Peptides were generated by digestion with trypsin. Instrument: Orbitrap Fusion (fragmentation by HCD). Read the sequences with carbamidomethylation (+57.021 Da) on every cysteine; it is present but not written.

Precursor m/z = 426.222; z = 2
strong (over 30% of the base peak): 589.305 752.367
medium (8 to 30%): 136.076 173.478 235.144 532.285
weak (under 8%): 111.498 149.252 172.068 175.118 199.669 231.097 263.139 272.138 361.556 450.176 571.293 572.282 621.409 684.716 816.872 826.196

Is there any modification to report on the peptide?
No, none to report.

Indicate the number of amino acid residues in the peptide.
8 residues.

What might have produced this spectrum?
VYGGSVNR [almost certain]

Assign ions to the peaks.
- imm Y, 136.076
- y(1), 175.118
- a(2), 235.144
- b(2), 263.139
- y(2)-17, 272.138
- y(5), 532.285
- y(6)-18, 571.293
- y(6)-17, 572.282
- y(6), 589.305
- y(7), 752.367